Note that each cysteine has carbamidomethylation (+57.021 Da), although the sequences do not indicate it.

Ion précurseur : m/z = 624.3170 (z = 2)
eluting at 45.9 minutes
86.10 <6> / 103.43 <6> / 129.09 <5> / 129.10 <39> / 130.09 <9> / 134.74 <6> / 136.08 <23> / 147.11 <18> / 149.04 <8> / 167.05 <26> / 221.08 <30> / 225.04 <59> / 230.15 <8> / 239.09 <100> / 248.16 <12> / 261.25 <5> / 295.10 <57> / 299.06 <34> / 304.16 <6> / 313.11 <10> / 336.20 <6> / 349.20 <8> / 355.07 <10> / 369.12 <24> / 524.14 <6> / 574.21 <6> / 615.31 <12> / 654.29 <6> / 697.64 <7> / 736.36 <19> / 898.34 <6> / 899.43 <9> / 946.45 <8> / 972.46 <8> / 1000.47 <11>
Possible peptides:
1. YRSESLYTTK [0.90]
Modifications: none
Precursor error: +0.1 ppm
Share of listed intensity explained: 27%
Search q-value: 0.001
Measured neutral mass: 1246.619 Da
Identified fragments: 129.10 (y1-H2O) | 130.09 (y1-NH3) | 136.08 (imm Y) | 147.11 (y1) | 230.15 (y2-H2O) | 248.16 (y2) | 349.20 (y3) | 615.31 (precursor-H2O^2+) | 736.36 (b6) | 899.43 (b7) | 1000.47 (b8)

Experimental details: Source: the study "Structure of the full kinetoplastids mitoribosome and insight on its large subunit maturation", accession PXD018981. The study's record names Leishmania tarentolae and Trypanosoma cruzi cruzi. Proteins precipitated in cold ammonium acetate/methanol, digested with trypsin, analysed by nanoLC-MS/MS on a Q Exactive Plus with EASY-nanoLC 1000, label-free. Proteolysis was carried out with trypsin.